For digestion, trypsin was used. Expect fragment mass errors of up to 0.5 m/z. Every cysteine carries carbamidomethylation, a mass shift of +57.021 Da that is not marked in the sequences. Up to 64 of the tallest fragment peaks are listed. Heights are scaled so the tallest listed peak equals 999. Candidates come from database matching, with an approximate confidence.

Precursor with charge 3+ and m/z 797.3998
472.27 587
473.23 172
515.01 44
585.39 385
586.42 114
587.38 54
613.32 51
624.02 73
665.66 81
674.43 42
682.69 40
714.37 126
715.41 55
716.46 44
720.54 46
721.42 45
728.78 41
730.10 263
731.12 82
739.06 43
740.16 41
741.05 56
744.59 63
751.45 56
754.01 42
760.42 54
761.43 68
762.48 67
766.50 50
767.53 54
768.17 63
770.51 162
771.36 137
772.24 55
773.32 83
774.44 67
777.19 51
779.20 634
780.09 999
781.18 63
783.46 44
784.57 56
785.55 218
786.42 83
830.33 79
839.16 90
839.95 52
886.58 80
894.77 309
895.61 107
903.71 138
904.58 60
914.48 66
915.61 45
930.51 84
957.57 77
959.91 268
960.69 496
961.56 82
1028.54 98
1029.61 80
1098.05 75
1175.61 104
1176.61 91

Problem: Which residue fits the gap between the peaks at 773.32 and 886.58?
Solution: Measured gap 113.26 versus residue mass 113.08: a match to leucine or isoleucine (L/I).

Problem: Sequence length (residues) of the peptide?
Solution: The peptide has 21 residues.

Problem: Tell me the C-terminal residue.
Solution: R, that is, arginine.

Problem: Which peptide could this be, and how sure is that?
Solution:
1. QCVAQWLAAFATELSELPAER: firm, 99%

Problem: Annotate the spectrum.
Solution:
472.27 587 y4
473.23 172 y4 isotope
515.01 44 unknown
585.39 385 y5
586.42 114 y5 isotope
587.38 54 unknown
613.32 51 unknown
624.02 73 b11++
665.66 81 unknown
674.43 42 b12++
682.69 40 unknown
714.37 126 y6
715.41 55 y6 isotope
716.46 44 unknown
720.54 46 unknown
721.42 45 unknown
728.78 41 unknown
730.10 263 b13-H2O++
731.12 82 unknown
739.06 43 unknown
740.16 41 unknown
741.05 56 unknown
744.59 63 unknown
751.45 56 unknown
754.01 42 unknown
760.42 54 unknown
761.43 68 unknown
762.48 67 unknown
766.50 50 unknown
767.53 54 unknown
768.17 63 unknown
770.51 162 unknown
771.36 137 unknown
772.24 55 unknown
773.32 83 b6
774.44 67 unknown
777.19 51 unknown
779.20 634 unknown
780.09 999 unknown
781.18 63 unknown
783.46 44 y7-H2O
784.57 56 unknown
785.55 218 unknown
786.42 83 unknown
830.33 79 unknown
839.16 90 b15++
839.95 52 unknown
886.58 80 b7
894.77 309 b16-H2O++
895.61 107 unknown
903.71 138 b16++
904.58 60 unknown
914.48 66 y8
915.61 45 y8 isotope
930.51 84 unknown
957.57 77 unknown
959.91 268 b17++
960.69 496 unknown
961.56 82 unknown
1028.54 98 b9
1029.61 80 b9 isotope
1098.05 75 unknown
1175.61 104 b10
1176.61 91 b10 isotope